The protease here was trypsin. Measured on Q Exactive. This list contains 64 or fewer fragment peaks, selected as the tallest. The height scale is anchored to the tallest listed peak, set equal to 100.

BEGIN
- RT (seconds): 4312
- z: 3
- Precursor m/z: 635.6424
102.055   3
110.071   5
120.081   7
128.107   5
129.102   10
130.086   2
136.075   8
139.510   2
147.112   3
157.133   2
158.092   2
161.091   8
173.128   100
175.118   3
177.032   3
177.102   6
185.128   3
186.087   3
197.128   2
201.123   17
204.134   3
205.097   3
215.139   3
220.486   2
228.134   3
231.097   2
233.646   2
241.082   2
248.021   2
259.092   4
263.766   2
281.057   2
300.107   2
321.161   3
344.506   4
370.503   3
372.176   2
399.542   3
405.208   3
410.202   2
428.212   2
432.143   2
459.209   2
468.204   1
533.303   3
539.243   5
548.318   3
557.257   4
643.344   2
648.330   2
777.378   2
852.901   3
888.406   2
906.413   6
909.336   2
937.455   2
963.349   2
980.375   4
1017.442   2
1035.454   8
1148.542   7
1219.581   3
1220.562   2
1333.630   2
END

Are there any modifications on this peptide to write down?
No reportable modification.

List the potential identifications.
SIEEINALEEEDKNSGK (confidence 99%)

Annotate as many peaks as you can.
147.11 y(1), 204.13 y(2), 405.21 y(4), 533.30 y(5), 648.33 y(6), 777.38 y(7), 906.41 y(8), 1035.45 y(9), 1148.54 y(10), 1219.58 y(11), 1333.63 y(12), 852.90 y(15)^2, 201.12 b(2), 459.21 b(4), 129.10 y(1)-18, 130.09 y(1)-17, 888.41 y(8)-18, 1017.44 y(9)-18, 173.13 a(2), 157.13 internal AL-28, 158.09 internal NA-28, 185.13 internal AL, 186.09 internal NA, 228.13 internal IN, 231.10 internal EE-28, 241.08 internal EE-18, 259.09 internal EE, 372.18 internal IEE, 428.21 internal EINA, 102.06 immonium E

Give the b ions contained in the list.
b2 and b4.

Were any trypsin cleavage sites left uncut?
Count: 1. Location: after K13.

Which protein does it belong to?
Tyrosine--tRNA ligase (tyrS, P0AGK0, Escherichia coli), residues 279 to 295.

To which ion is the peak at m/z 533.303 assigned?
The signal at m/z 533.303 corresponds to y(5), namely the last 5 residues (KNSGK), charge 1+.